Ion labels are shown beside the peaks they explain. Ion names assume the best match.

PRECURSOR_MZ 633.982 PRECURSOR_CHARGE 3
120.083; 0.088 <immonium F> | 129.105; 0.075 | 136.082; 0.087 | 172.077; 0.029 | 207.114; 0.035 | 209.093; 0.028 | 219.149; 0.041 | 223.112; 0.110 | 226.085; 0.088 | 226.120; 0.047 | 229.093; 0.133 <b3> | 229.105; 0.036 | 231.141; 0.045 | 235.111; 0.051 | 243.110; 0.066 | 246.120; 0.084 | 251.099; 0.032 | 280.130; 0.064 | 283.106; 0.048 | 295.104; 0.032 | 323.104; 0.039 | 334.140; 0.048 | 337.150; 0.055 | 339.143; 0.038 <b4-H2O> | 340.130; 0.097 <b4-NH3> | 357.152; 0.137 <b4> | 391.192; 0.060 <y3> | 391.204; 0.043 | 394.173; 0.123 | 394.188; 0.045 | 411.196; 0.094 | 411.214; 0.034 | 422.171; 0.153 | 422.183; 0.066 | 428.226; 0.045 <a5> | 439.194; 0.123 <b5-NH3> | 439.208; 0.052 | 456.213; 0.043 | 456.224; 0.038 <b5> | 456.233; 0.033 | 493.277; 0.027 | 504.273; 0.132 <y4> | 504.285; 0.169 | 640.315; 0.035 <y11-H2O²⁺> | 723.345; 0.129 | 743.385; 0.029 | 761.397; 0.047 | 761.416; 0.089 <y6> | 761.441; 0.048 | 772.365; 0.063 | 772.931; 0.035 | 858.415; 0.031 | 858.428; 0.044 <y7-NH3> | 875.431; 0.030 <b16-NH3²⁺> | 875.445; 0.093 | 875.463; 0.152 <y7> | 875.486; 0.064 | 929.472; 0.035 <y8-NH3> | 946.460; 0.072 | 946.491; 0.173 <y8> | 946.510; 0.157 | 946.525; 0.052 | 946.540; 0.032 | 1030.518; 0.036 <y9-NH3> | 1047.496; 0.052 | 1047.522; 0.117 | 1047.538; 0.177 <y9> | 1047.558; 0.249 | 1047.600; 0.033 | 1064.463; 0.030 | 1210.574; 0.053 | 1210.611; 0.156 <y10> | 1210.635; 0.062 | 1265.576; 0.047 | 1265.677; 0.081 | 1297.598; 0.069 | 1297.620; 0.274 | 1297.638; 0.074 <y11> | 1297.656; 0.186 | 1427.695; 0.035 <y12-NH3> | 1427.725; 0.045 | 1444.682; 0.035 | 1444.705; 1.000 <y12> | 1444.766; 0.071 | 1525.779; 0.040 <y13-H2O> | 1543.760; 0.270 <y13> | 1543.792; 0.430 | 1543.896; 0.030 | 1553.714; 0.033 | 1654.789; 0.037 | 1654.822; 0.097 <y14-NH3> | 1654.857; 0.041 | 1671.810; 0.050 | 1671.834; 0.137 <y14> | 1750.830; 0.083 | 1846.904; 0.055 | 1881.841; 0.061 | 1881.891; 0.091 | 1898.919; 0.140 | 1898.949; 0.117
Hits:
1) GGNQVFSYTANKEIRTD 99%
Modifications: none | Taxon: Homo sapiens

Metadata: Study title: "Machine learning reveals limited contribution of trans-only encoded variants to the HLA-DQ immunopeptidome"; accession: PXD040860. The sample was obtained from Homo sapiens. Prep note: protease digestion skipped. Which instrument? TripleTOF 5600.